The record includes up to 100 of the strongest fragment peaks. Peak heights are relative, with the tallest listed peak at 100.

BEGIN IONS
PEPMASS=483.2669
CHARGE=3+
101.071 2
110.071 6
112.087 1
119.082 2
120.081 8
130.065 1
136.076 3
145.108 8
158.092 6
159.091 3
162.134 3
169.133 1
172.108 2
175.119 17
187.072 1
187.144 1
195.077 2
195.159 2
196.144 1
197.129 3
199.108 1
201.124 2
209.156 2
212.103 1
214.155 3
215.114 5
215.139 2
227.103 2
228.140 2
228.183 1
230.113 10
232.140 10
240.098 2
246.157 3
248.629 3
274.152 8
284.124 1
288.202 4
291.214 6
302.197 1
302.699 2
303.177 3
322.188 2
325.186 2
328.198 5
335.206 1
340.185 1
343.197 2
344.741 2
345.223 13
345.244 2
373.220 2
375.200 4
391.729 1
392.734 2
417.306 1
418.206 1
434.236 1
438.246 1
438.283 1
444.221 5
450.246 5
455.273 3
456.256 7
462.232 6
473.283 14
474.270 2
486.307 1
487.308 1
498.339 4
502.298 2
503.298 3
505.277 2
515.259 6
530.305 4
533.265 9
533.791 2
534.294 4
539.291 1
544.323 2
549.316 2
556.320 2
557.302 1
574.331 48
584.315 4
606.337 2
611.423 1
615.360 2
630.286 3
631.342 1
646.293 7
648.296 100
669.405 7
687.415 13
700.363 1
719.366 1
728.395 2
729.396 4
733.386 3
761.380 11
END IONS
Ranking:
* [iTRAQ4plex]-ETSADILTQIGR (99%)
Chemical formula: C58[13C]3H106N17[15N]O22
Theoretical neutral mass: 1446.7800 Da
Explained intensity: 71%
Bonds covered: 11 of 11
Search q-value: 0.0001
Protein match: Voltage-gated monoatomic cation channel TMEM109 (Tmem109, Q3UBX0)
Protein positions: 48-59
Taxon: Mus musculus
Residues the ladder does not order: none
Explained peaks:
mz,ion
175.12,y1
232.14,y2
345.22,y3
473.28,y4
574.33,y5
687.42,y6
274.15,b1
375.20,b2
462.23,b3
533.27,b4
648.30,b5
761.38,b6
158.09,y1-NH3
215.11,y2-NH3
328.20,y3-NH3
455.27,y4-H2O
456.26,y4-NH3
556.32,y5-H2O
557.30,y5-NH3
669.41,y6-H2O
335.21,y6-H2O++
444.22,b3-H2O
515.26,b4-H2O
630.29,b5-H2O
246.16,a1
434.24,a3
505.28,a4
733.39,a6
187.07,AD internal
187.14,LT-CO internal
197.13,LT-H2O internal
212.10,TQ-H2O internal
215.14,LT internal
230.11,TQ internal
325.19,LTQ-H2O internal
343.20,LTQ internal
101.07,Q immonium
112.09,R-NH3 immonium
145.11,whole tag

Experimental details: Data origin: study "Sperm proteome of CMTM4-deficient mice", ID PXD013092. Sample from Mus musculus. Protein cleavage by trypsin. Spectra were acquired on Q Exactive.